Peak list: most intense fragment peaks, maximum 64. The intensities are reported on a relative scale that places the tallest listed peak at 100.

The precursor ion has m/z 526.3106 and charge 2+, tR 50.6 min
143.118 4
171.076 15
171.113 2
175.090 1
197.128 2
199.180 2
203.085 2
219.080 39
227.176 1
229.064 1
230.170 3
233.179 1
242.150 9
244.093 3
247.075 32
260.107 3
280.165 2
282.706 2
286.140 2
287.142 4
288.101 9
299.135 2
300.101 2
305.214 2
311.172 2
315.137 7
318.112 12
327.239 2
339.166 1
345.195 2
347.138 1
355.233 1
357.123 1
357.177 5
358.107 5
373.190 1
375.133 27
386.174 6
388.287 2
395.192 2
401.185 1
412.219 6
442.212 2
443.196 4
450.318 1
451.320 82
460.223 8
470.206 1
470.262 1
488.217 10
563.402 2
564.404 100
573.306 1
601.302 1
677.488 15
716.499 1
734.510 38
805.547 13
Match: (+42.01)-MSGGLLK(+304.21)
Chance of being right: 85%
Competing matches: n/a
Theoretical neutral mass: 1050.6068 Da | Bonds covered: 4 of 6 | Source protein: Nuclear cap-binding protein subunit 2 (Ncbp2, Q9CQ49) | Protein positions: 1-7 | Protein's organism: Mus musculus | Precursor neutral mass: 1050.607 Da
Ions assigned:
143.118 4 internal-GL-CO
171.076 15 ?
171.113 2 internal-GL
175.090 1 ?
197.128 2 ?
199.180 2 internal-LL-CO
203.085 2 ?
219.080 39 ?
227.176 1 internal-LL
229.064 1 ?
230.170 3 ?
233.179 1 ?
242.150 9 ?
244.093 3 ?
247.075 32 ?
260.107 3 ?
280.165 2 ?
282.706 2 ?
286.140 2 ?
287.142 4 ?
288.101 9 ?
299.135 2 ?
300.101 2 b3-H2O
305.214 2 intact tag
311.172 2 ?
315.137 7 ?
318.112 12 b3
327.239 2 ?
339.166 1 ?
345.195 2 ?
347.138 1 a4
355.233 1 ?
357.123 1 b4-H2O
357.177 5 ?
358.107 5 ?
373.190 1 ?
375.133 27 b4
386.174 6 ?
388.287 2 ?
395.192 2 ?
401.185 1 ?
412.219 6 ?
442.212 2 ?
443.196 4 ?
450.318 1 ?
451.320 82 y1
460.223 8 a5
470.206 1 b5-H2O
470.262 1 ?
488.217 10 b5
563.402 2 ?
564.404 100 y2
573.306 1 a6
601.302 1 b6
677.488 15 y3
716.499 1 y4-H2O
734.510 38 y4
805.547 13 ?

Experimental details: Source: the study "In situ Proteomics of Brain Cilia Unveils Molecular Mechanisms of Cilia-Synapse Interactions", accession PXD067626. Biological source: Mus musculus. The sample: extract: streptavidin-enriched biotinylated proteins; fraction: fraction 4. The sample was digested using trypsin. The peptide ions were fragmented by HCD.